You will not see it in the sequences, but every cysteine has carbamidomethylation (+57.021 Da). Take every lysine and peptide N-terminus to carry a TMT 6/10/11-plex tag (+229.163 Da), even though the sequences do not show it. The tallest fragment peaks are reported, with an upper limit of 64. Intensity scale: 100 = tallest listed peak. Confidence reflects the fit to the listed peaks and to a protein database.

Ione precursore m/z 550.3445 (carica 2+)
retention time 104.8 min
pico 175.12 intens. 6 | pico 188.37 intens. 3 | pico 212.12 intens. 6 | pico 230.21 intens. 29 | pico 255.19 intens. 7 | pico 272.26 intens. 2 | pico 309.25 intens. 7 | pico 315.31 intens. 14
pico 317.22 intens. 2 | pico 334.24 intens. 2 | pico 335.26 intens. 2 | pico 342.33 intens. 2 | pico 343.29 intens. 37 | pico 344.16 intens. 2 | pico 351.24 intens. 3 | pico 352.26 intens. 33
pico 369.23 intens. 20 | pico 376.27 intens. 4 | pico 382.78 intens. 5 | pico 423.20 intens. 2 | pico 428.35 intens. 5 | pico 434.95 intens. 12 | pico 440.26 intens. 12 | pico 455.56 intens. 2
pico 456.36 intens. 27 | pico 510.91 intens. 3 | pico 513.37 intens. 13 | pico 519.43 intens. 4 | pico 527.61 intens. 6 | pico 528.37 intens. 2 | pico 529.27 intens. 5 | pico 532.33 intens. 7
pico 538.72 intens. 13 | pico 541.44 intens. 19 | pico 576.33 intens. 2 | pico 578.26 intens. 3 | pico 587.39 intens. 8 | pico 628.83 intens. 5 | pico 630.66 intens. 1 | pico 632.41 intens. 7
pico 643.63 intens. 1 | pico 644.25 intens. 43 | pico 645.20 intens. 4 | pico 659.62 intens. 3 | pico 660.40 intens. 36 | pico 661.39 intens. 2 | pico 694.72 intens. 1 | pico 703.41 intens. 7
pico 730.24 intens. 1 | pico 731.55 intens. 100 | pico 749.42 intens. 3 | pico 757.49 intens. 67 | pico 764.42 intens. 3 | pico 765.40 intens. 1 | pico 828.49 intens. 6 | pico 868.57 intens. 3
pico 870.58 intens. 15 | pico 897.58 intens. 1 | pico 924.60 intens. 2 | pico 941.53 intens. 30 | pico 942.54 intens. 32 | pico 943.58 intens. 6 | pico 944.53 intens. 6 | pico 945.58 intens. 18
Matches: {"LLGFAPPR": "almost certain, 99%"}
Modified residues: only the fixed ones; Calculated monoisotopic mass: 1098.6753 Da; Error: -0.7 ppm; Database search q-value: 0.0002; Protein: Calcium load-activated calcium channel (PAPYR_5230, A0ABQ8UKJ5); Species: Paratrimastix pyriformis; Residues whose order the peaks leave open: none
Matched peaks:
m/z 175.12: y1
m/z 255.19: y2-NH3
m/z 272.26: y2
m/z 315.31: a1
m/z 343.29: b1
m/z 351.24: y3-H2O
m/z 352.26: y3-NH3
m/z 369.23: y3
m/z 423.20: y4-NH3
m/z 428.35: a2
m/z 440.26: y4
m/z 456.36: b2
m/z 513.37: b3
m/z 541.44: p-H2O++
m/z 587.39: y5
m/z 632.41: a4
m/z 644.25: y6
m/z 645.20: y6 M+1
m/z 660.40: b4
m/z 661.39: b4 M+1
m/z 731.55: b5
m/z 757.49: y7
m/z 828.49: b6

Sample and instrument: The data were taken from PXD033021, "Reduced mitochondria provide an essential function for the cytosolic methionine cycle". Origin (species): Paratrimastix pyriformis. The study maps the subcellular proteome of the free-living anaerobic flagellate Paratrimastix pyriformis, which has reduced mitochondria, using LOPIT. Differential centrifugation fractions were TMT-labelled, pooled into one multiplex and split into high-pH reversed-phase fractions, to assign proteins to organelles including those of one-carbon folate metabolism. Sample details: material: cells; tmt channels: differential centrifugation subcellular fractions (LOPIT). The protease used was trypsin. Precursors were fragmented using CID; instrument: Orbitrap Fusion. Fragments were measured at unit resolution, so match them within 0.5 m/z.